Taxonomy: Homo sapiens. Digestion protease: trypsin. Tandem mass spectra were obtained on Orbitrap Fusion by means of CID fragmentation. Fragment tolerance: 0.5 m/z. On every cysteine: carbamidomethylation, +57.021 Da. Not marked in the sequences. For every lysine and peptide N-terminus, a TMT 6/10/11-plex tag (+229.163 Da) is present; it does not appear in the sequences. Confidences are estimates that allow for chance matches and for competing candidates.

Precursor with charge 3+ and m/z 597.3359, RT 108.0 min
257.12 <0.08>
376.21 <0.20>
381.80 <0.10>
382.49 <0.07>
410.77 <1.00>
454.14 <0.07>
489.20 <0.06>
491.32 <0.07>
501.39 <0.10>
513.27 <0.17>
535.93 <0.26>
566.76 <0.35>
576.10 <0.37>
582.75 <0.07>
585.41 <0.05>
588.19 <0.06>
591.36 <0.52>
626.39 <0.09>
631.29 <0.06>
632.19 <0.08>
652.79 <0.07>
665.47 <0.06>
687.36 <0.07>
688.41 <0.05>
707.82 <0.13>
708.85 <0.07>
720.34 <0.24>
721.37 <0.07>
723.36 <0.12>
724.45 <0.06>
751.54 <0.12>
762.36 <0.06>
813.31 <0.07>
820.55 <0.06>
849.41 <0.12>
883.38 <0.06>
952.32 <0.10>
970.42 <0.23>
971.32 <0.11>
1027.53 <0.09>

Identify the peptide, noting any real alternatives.
DLFDYSPPLHK [99%]

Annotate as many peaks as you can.
257.12 y2++
376.21 y1+
410.77 y5++
454.14 y6++
513.27 y2+
535.93 y7++
582.75 b8++
591.36 parent-H2O+++
626.39 y3+
707.82 b10++
720.34 b4+
721.37 b4+ iso1
723.36 y4+ or y10++
820.55 y5+
883.38 b5+
952.32 b6-H2O+
970.42 b6+
971.32 b6+ iso1

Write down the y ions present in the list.
y1, y2, y3, y5, y6 and y7.

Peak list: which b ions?
b4, b5, b6, b8 and b10.